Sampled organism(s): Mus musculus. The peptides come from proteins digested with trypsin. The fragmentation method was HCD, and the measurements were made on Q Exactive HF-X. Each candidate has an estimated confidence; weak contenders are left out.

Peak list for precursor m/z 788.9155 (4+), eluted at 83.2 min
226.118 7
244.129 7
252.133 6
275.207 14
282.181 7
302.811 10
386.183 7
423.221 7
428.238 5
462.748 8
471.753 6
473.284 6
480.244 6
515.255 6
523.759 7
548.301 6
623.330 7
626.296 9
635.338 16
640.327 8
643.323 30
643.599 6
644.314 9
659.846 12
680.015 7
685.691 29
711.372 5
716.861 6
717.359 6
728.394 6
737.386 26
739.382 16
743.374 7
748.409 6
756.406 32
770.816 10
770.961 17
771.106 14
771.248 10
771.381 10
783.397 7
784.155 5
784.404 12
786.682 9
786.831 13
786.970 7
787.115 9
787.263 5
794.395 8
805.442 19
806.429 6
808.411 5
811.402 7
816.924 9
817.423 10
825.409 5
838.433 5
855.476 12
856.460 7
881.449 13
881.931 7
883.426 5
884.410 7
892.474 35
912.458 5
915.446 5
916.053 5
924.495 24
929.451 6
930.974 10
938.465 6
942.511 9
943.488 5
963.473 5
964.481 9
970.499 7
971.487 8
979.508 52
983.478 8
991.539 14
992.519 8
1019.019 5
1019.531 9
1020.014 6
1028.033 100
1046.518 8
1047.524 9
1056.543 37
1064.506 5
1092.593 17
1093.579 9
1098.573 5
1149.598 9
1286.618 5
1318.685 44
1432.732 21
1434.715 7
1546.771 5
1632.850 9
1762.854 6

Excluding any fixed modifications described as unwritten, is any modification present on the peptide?
Nope.

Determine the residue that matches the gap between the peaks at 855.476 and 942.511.
Observed difference: 87.035. Matching residue: serine (S). Residue mass: 87.032.

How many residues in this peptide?
31 amino acid residues.

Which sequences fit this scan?
WAQSGLIVSVGPPVESINPETVSGLSTGDKK (0.99)

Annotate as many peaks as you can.
- 1028.033: y_20^2+
- 979.508: y_19^2+
- 1318.685: y_13
- 1056.543: y_21^2+
- 892.474: y_9
- 756.406: b_7
- 643.323: b_6
- 685.691: y_20^3+
- 924.495: b_9-18
- 1432.732: y_14
- 805.442: y_8
- 1092.593: y_11
- 739.382: b_7-17
- 635.338: y_6
- 275.207: y_2
- 991.539: y_10
- 881.449: y_17^2+
- 784.404: parent-18^4+
- 659.846: y_13^2+
- 855.476: b_8
- 930.974: y_18^2+
- 817.423: y_16^2+ isotope
- 942.511: b_9
- 626.296: b_6-17
- 1047.524: y_21-18^2+
- 1632.850: y_16
- 816.924: y_16^2+
- 1149.598: y_23^2+
- 1019.531: y_20-17^2+
- 640.327: int. PVESIN
- 970.499: y_19-18^2+
- 244.129: int. DK
- 386.183: b_3
- 423.221: int. PPVE
- 252.133: int. GPP
- 748.409: y_7
- 548.301: y_5
- 717.359: y_14^2+ isotope
- 716.861: y_14^2+
- 838.433: b_8-17
- 1019.019: y_20-18^2+
- 808.411: y_16-17^2+

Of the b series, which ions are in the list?
b3, b6, b7, b8 and b9.

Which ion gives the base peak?
Ion y_20^2+ is the peak at m/z 1028.033: the last 20 residues (PPVESINPETVSGLSTGDKK), charge 2+.

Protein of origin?
HECT domain E3 ubiquitin protein ligase 4 (Hectd4, E9Q2E4), residues 2021 to 2051.

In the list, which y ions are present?
y2, y5, y6, y7, y8, y9, y10, y11, y13, y14, y16, y17, y18, y19, y20, y21 and y23.